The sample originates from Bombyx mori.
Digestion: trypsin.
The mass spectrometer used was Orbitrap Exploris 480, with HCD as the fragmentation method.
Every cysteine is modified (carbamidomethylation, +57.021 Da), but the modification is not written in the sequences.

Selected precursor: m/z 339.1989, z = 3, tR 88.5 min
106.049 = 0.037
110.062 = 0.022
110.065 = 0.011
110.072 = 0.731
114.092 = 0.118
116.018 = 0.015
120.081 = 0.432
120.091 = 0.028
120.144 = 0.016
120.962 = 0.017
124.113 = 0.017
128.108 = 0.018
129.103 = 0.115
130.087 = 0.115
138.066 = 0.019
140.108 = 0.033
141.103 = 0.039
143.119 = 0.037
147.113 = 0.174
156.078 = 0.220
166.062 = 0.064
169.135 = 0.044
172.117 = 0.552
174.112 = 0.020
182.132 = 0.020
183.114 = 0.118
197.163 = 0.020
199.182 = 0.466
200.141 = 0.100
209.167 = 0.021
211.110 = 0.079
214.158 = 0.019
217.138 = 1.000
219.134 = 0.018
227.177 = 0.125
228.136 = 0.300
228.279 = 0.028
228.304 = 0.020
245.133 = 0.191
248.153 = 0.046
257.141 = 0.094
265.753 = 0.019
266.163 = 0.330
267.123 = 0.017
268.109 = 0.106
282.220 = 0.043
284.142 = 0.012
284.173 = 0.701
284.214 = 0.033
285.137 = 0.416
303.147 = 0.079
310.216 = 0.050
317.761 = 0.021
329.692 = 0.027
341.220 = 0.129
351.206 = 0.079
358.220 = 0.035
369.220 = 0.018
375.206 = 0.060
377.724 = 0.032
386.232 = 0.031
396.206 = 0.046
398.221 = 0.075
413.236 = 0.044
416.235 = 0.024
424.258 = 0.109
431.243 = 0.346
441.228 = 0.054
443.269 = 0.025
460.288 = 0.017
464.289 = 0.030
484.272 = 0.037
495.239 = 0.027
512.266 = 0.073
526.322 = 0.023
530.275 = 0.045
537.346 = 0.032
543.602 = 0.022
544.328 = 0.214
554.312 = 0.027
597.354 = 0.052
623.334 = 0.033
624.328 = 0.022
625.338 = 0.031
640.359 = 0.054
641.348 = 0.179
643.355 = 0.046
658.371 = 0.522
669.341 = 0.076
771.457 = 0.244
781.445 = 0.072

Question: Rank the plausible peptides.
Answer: MILNLFHK [99%]

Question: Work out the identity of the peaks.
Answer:
  147.11 y1
  284.17 y2
  431.24 y3
  544.33 y4
  658.37 y5
  329.69 y5²⁺
  771.46 y6
  386.23 y6²⁺
  245.13 b2
  358.22 b3
  129.10 y1-H2O
  130.09 y1-NH3
  266.16 y2-H2O
  413.24 y3-H2O
  641.35 y5-NH3
  217.14 a2
  199.18 internal-IL-CO
  200.14 internal-LN-CO
  227.18 internal-IL
  228.14 internal-LN
  257.14 internal-FH-CO
  285.14 internal-FH
  341.22 internal-ILN
  375.21 internal-NLF
  398.22 internal-LFH
  512.27 internal-NLFH
  110.07 imm H
  120.08 imm F

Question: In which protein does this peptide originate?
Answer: Leprecan-like alpha-helical domain-containing protein (A0A8R2DP18), residues 346 to 353.

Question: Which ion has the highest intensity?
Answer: The ion at m/z 217.138 is a2, corresponding to the first 2 residues (MI), charge 1+, minus CO.